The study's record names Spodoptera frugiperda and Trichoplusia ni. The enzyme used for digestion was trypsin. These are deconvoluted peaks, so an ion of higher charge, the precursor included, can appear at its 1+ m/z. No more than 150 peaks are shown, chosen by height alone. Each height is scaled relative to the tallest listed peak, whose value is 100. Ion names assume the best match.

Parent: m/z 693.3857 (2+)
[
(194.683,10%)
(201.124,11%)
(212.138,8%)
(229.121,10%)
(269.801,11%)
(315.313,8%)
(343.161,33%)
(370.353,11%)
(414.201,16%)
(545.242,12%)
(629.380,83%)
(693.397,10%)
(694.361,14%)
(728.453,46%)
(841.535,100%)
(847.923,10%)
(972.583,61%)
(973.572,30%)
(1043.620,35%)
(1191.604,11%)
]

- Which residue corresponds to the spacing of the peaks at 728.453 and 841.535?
  Peak-to-peak difference 113.082; matches leucine or isoleucine (L/I), residue mass 113.084.

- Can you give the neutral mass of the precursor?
  Applying (m/z − 1.00728) × 2 yields 1384.757 Da.

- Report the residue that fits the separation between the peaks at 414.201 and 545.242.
  A difference of 131.041 is observed; it matches methionine (M), residue mass 131.040.

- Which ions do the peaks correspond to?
  201.124 a2, 229.121 b2, 343.161 b3, 414.201 b4, 545.242 b5, 629.380 y5, 728.453 y6, 841.535 y7, 972.583 y8, 1043.620 y9

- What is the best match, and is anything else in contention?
  DLNAMLVPLMLR
Conf.: 99%

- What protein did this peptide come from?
  Protein mahjong (LOC118278579, A0A9R0E6Q5, Spodoptera frugiperda), residues 172 to 183 (not unique: other genes encoding it, 2).

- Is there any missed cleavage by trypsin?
  Zero.

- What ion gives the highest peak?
  At m/z 841.535: y7, corresponding to the last 7 residues (LVPLMLR), charge 1+.

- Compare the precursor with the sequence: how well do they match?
  Referenced to the computed m/z of 693.3858, the error is -0.2 ppm.